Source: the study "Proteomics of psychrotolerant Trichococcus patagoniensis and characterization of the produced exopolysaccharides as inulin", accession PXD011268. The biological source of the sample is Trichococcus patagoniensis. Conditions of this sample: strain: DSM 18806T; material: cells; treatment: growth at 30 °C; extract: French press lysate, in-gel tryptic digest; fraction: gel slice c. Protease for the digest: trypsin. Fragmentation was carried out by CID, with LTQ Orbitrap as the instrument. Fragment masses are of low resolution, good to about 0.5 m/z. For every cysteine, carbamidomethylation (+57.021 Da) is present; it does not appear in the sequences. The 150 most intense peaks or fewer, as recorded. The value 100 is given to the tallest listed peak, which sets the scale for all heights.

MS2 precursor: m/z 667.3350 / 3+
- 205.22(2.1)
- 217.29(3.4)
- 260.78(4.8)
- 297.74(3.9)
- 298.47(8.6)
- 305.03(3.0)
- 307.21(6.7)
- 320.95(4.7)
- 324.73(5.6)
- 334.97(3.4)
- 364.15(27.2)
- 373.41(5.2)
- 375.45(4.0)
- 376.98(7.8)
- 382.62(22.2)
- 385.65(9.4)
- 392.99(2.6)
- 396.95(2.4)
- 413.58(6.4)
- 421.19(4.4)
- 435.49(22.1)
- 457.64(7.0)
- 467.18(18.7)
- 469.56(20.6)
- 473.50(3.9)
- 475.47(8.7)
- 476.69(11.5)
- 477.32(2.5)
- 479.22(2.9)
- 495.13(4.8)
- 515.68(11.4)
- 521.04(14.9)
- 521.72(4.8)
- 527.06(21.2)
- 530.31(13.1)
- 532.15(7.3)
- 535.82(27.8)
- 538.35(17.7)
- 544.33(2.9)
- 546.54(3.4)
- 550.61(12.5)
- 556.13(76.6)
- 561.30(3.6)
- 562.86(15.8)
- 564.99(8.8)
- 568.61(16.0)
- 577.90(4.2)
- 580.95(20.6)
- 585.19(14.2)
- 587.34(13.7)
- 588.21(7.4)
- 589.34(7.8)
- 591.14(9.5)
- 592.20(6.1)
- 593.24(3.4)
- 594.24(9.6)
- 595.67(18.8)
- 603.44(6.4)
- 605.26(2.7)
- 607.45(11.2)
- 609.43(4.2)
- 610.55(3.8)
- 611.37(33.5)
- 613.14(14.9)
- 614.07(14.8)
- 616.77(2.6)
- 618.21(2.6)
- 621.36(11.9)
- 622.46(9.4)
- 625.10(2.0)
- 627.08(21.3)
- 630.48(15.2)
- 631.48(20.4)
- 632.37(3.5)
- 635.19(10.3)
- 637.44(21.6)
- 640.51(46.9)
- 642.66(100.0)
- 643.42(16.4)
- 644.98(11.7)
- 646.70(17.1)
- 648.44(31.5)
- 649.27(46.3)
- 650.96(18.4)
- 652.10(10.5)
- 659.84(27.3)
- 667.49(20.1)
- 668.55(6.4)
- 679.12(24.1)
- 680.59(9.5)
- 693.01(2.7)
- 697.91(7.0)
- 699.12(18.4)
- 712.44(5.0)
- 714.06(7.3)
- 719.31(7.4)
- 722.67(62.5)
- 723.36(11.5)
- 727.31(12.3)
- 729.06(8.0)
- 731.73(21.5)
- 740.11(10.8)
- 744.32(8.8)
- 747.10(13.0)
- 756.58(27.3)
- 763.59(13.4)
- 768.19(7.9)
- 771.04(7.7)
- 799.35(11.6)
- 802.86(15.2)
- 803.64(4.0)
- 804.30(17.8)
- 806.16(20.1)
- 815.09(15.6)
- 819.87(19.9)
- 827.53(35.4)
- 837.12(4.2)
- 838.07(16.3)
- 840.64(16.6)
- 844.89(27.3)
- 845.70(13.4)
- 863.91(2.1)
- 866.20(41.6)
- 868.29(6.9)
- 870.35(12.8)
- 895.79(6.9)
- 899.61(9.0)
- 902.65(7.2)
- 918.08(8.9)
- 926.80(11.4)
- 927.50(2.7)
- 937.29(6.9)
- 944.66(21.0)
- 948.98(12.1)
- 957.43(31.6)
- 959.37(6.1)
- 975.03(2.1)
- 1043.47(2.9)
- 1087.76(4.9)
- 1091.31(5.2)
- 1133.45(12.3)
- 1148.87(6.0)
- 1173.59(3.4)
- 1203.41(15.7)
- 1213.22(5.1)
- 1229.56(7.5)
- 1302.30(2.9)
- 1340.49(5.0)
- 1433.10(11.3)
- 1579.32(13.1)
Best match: LFSQALSPISEAISDFM[Oxidation]K
Probability: 0.90
Mass error: -7.0 ppm; Protein: PTS system IIC component (Gat family) (C8U37_110108, A0A2T5IK24); Protein positions: 267-284; Organism: Trichococcus patagoniensis; Neutral mass: 1998.983 Da
Annotation: 556.13 (y4+); 722.67 (b14++); 827.53 (y7+); 957.43 (b9+); 756.58 (y6+); 538.35 (y4-H2O+); 587.34 (b11++); 530.31 (b5-NH3+); 1173.59 (b11+); 1043.47 (y9+)